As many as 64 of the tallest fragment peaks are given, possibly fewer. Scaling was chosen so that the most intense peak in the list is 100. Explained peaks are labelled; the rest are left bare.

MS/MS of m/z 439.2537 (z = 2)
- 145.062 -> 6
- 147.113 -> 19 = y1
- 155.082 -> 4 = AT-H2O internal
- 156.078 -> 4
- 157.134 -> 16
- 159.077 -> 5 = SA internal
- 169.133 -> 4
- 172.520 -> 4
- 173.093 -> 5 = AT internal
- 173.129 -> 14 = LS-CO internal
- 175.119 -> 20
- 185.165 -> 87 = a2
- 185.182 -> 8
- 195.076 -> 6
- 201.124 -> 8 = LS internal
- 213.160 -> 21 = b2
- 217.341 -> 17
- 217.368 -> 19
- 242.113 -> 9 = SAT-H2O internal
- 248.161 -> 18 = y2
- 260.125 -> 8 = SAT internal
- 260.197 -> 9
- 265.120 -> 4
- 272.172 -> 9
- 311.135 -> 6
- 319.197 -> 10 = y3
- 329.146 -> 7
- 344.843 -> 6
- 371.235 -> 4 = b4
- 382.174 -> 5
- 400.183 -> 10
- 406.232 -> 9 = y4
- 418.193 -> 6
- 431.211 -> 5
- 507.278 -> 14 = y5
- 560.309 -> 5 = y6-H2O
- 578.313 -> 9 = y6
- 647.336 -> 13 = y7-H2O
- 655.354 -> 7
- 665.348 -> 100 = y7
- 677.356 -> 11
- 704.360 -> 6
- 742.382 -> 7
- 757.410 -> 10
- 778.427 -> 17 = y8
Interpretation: VLSATSATK
Certainty: 0.99
Modified residues: none
Chemical formula: C37H68N10O14
Calculated monoisotopic mass: 876.4916 Da
Mass error: +1.4 ppm
Bonds covered: 8 of 8
From protein: Exosome complex component 10 (EXOSC10, Q01780)
Location: 11-19
Taxon: Homo sapiens

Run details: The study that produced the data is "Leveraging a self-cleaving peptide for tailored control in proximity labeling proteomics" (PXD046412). The specimen is from Homo sapiens. The study tests a T2A self-cleaving peptide and a non-cleavable mutant as matched controls for TurboID proximity labeling, so that the protein of interest is present in both experimental and control setups. It is applied to find interactors of the glucocorticoid receptor and the SARS-CoV-2 nucleocapsid and NSP7 proteins in doxycycline-inducible human cells. Sample conditions: material: cells; extract: streptavidin pull-down of biotinylated proteins. Enzyme used for proteolysis: trypsin. Recorded on Q Exactive HF. Fragment m/z values are singly charged equivalents where a charge could be assigned, and as recorded otherwise.